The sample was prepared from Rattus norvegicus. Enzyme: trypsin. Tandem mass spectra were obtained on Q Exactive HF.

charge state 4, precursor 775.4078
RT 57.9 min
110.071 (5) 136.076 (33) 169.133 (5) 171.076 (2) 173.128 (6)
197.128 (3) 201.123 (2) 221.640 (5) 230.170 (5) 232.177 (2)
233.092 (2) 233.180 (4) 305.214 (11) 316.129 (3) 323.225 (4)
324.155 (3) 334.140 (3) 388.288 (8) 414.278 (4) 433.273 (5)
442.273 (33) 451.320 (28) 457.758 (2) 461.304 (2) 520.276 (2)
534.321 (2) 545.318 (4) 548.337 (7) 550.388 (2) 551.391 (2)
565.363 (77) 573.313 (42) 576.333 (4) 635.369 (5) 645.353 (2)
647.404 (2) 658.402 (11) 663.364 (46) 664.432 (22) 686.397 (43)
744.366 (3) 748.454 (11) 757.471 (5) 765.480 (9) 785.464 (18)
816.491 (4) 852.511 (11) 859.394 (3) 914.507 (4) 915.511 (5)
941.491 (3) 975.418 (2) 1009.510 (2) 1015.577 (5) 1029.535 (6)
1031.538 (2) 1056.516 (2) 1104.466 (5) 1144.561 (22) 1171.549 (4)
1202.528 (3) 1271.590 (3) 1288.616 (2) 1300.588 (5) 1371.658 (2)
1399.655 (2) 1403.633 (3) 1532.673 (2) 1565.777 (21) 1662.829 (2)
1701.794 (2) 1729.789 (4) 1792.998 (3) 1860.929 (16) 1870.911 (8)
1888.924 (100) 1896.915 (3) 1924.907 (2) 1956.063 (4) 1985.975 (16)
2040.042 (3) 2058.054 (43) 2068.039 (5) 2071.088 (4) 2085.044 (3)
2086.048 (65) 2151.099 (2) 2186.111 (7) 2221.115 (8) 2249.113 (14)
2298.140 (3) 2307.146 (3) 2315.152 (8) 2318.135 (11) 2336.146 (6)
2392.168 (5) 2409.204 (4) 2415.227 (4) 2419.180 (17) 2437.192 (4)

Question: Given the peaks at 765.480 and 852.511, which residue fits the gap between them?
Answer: A gap of 87.031 fits serine (S), residue mass 87.032.

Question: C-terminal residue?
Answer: That is lysine (K).

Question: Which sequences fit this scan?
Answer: [TMTpro]-HMLVEDDYTRPPEPVYSTVNK[TMTpro] - near certain

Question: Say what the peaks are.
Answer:
mz,ion
110.071,imm. H
136.076,imm. Y
169.133,PV-CO internal
173.128,TV-CO internal
197.128,PV internal
201.123,TV internal
221.640,b1^2
305.214,tag ion
324.155,PPE internal
414.278,a1
442.273,b1
451.320,y1
457.758,b5^2
520.276,PPEPV internal
545.318,a2
548.337,y2-NH3
565.363,y2
573.313,b2
647.404,y3-NH3
658.402,a3
664.432,y3
686.397,b3
748.454,y4-NH3
757.471,a4
765.480,y4
785.464,b4
852.511,y5
914.507,b5
1015.577,y6
1029.535,b6
1144.561,b7
1870.911,b13-NH3

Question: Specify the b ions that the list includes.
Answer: b1, b2, b3, b4, b5, b6 and b7.

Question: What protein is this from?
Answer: Disks large homolog 2 (Dlg2, Q63622), residues 333 to 353.